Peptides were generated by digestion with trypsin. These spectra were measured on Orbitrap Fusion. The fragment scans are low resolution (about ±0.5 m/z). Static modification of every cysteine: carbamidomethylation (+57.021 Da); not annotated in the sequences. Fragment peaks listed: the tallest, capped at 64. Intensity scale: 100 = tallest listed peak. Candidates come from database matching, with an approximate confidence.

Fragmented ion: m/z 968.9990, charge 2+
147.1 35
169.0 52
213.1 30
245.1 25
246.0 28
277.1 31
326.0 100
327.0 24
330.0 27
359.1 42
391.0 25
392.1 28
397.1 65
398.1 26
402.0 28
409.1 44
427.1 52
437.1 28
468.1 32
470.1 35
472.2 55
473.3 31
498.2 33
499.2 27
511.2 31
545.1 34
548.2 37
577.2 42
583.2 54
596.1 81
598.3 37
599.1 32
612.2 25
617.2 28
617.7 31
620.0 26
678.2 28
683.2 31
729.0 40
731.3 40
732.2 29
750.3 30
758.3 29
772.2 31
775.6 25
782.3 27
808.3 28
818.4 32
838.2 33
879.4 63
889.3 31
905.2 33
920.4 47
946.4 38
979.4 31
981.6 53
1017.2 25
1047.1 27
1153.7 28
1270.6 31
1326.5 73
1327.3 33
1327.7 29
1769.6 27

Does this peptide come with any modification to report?
No, none to report.

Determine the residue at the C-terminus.
K (lysine).

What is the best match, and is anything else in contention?
APLDTLGFENEYDILVK
Confidence: confident

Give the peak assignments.
y1 147.1
b2 169.0
y2 246.0
y3 359.1
b4 397.1
a5 470.1
y4 472.2
b5 498.2
y6 750.3
y7 879.4
y11 1326.5

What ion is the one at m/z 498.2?
For m/z 498.2, the assignment is b5: the first 5 residues (APLDT), charge 1+.

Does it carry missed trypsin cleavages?
None present.

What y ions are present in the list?
y1, y2, y3, y4, y6, y7 and y11.